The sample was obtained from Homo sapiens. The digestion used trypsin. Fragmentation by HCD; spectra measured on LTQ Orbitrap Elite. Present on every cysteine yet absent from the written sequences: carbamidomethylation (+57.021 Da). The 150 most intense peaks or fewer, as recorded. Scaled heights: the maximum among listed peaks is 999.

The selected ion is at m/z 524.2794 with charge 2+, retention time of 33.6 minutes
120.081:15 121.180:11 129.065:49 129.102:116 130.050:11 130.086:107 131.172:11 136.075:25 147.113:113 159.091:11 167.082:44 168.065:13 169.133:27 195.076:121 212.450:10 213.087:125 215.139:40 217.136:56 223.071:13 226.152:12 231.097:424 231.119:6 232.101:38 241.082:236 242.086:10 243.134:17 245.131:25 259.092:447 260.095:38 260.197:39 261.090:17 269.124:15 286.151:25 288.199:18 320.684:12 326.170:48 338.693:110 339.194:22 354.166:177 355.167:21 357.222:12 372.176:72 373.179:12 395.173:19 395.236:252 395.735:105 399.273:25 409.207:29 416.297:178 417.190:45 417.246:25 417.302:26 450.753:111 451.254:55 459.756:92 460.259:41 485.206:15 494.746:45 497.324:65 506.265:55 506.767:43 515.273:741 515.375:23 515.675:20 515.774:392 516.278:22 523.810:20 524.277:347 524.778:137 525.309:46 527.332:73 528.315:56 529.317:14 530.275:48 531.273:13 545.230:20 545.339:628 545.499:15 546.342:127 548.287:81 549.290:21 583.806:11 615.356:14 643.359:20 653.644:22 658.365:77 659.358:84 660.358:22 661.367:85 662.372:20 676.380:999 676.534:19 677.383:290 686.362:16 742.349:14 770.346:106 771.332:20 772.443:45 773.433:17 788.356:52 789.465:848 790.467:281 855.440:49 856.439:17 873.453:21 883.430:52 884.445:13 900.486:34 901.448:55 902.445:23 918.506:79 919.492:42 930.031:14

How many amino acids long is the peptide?
The peptide has 8 residues.

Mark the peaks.
147.113: y1
260.197: y2
416.297: y3
545.339: y4
676.380: y5
338.693: y5(2+)
789.465: y6
395.236: y6(2+)
918.506: y7
459.756: y7(2+)
259.092: b2
372.176: b3
788.356: b6
901.448: b7
129.102: y1-H2O
130.086: y1-NH3
399.273: y3-NH3
527.332: y4-H2O
528.315: y4-NH3
658.365: y5-H2O
659.358: y5-NH3
772.443: y6-NH3
450.753: y7-H2O(2+)
241.082: b2-H2O
354.166: b3-H2O
485.206: b4-H2O
770.346: b6-H2O
771.332: b6-NH3
883.430: b7-H2O
231.097: a2
873.453: a7
515.273: precursor-H2O(2+)
524.277: precursor(2+)
215.139: int EL-CO
217.136: int LM-CO
243.134: int EL
245.131: int LM
261.090: int ME
286.151: int ER
417.190: int MER
530.275: int LMER
232.101: a2 13C
242.086: b2-H2O 13C
260.095: b2 13C
339.194: y5(2+) 13C
355.167: b3-H2O 13C
373.179: b3 13C
395.735: y6(2+) 13C
417.302: y3 13C
451.254: y7-H2O(2+) 13C
460.259: y7(2+) 13C
515.774: precursor-H2O(2+) 13C
516.278: precursor-H2O(2+) 13C2
524.778: precursor(2+) 13C
529.317: y4-NH3 13C
546.342: y4 13C
660.358: y5-NH3 13C
677.383: y5 13C
790.467: y6 13C
902.445: b7 13C

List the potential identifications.
EELMERLK, 0.99

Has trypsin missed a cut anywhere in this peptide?
1 skipped, after R6.

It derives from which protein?
Moesin (MSN, P26038), residues 345 to 352; it is shared, with other genes numbering 1.